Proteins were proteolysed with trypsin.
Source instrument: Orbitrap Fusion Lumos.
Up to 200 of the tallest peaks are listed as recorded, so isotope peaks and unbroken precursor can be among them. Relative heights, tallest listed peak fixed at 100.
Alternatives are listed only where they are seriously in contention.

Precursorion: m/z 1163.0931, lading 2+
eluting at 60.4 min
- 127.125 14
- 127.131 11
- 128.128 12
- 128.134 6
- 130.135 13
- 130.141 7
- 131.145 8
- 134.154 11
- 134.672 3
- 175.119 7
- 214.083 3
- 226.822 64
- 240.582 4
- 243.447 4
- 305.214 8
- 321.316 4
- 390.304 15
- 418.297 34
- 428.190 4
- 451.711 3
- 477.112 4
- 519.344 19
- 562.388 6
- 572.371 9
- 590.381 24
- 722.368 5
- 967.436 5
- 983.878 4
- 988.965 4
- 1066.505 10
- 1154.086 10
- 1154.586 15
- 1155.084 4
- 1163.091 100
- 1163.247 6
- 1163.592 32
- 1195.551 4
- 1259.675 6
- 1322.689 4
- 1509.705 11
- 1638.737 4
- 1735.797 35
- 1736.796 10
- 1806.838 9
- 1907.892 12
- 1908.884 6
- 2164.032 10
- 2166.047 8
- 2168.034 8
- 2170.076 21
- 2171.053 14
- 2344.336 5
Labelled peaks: 175.119 [y1]; 967.436 [y7]; 1066.505 [y8]; 1195.551 [y9]; 1509.705 [y12]; 1638.737 [y13]; 1735.797 [y14]; 1806.838 [y15]; 1907.892 [y16]; 418.297 [b1]; 519.344 [b2]; 590.381 [b3]; 1259.675 [b9]; 572.371 [b3-H2O]; 390.304 [a1]; 562.388 [a3]; 1154.086 [parent-H2O(2+)]; 1163.091 [parent(2+)]; 305.214 [tag ion]; 127.125 [reporter ion]; 127.131 [reporter ion]; 128.128 [reporter ion]; 128.134 [reporter ion]; 130.135 [reporter ion]; 130.141 [reporter ion]; 131.145 [reporter ion]; 134.154 [reporter ion]; 1154.586 [parent-H2O(2+) iso1]; 1155.084 [parent-H2O(2+) iso2]; 1163.592 [parent(2+) iso1]; 1736.796 [y14 iso1]; 1908.884 [y16 iso1]
Interpretation: [+304.2071]-LTAPESNLEVSYQNYHR, 99%
PTMs: a TMTpro tag on the N-terminus; Calculated monoisotopic mass: 2324.1722 Da; Share of listed intensity explained: 72%; Order taken from the database: S6-L8, S11-H16